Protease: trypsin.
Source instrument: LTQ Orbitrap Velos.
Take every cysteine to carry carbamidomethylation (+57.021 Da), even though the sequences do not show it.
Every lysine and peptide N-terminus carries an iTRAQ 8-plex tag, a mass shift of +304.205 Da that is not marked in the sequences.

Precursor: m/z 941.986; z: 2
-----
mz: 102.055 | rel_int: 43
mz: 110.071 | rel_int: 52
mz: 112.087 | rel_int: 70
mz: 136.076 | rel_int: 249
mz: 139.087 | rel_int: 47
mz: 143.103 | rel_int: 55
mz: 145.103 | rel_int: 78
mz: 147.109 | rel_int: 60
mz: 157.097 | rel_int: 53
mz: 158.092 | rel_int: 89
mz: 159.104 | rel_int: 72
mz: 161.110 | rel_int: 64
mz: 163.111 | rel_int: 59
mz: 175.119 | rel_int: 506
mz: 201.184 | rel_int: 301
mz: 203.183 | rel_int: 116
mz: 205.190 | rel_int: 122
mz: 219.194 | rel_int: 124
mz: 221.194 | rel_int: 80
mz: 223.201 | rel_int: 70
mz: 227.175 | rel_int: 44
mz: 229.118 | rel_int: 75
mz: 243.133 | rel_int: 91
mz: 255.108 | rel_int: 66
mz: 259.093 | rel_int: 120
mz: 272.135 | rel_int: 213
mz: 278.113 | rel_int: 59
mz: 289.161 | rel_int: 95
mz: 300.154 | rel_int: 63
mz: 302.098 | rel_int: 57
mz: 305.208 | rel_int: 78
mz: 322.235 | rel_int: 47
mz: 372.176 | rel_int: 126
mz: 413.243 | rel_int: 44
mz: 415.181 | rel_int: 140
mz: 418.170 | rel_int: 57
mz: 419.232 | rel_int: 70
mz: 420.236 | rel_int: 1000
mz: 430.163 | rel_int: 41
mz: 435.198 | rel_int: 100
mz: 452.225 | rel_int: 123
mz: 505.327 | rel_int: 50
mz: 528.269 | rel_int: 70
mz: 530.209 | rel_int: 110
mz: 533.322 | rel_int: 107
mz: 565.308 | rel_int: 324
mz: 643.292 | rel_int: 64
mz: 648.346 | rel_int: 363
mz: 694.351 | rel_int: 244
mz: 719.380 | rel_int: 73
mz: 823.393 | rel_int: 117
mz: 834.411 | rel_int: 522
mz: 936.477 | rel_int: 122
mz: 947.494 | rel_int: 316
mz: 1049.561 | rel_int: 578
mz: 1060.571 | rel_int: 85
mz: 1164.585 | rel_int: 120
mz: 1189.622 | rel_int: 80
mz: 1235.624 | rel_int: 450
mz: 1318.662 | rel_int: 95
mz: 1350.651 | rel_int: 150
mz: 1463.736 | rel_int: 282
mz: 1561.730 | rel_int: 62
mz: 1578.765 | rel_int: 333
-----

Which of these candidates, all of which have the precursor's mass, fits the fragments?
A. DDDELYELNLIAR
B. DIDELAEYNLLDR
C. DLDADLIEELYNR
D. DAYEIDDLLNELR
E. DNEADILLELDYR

DLDADLIEELYNR (C).

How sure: very strong
Identified fragments: 102.055 -> imm. E; 112.087 -> imm. R-NH3; 136.076 -> imm. Y; 158.092 -> y1-NH3; 175.119 -> y1; 227.175 -> internal LI; 229.118 -> internal LD; 243.133 -> internal IE; 259.093 -> internal EE; 272.135 -> y2-NH3; 278.113 -> internal YN; 289.161 -> y2; 300.154 -> internal LDA; 302.098 -> internal DAD; 372.176 -> internal IEE; 415.181 -> internal LDAD; 420.236 -> b1; 435.198 -> y3-NH3; 452.225 -> y3; 505.327 -> a2; 533.322 -> b2; 565.308 -> y4; 648.346 -> b3; 694.351 -> y5; 719.380 -> b4; 823.393 -> y6; 834.411 -> b5; 936.477 -> y7; 947.494 -> b6; 1049.561 -> y8; 1060.571 -> b7; 1164.585 -> y9; 1189.622 -> b8; 1235.624 -> y10; 1318.662 -> b9; 1350.651 -> y11; 1463.736 -> y12